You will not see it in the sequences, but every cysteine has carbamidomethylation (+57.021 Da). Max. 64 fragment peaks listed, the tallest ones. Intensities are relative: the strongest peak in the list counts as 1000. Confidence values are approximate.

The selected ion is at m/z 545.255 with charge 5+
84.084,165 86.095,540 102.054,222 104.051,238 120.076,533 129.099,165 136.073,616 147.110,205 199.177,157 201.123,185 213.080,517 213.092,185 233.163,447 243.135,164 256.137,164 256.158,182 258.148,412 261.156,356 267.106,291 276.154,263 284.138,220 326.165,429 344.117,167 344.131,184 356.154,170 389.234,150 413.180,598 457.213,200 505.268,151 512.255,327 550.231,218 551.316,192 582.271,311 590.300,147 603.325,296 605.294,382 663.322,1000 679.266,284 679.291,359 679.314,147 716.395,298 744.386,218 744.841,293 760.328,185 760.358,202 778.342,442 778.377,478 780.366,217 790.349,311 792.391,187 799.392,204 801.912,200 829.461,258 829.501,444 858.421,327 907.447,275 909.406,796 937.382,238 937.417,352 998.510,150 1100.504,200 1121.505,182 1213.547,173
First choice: EHPWEVMPDLYFYRDPEEIEK [99%]
Mods: none | Share of listed intensity explained: 42% | Cleavages seen: 10 of 20 | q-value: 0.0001 | Precursor neutral mass: 2721.239 Da
Peak assignments: 86.095 (imm L/I), 102.054 (a1), 104.051 (imm M), 136.073 (imm Y), 258.148 (y2-H2O), 267.106 (b2), 276.154 (y2), 389.234 (y3), 413.180 (internal PWE), 457.213 (internal EVMP), 550.231 (b4), 605.294 (y14+++), 663.322 (y10++), 679.291 (b5), 744.386 (y6), 744.841 (y11++), 760.328 (b6-H2O), 778.342 (b6), 792.391 (y12-H2O++), 907.447 (y14++), 909.406 (b7)

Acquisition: In terms of species, the sample is from Homo sapiens. Conditions of this sample: material: induced pluripotent stem cells; strain: 32R1-P32. For digestion, trypsin was used. These spectra were measured on TripleTOF 5600.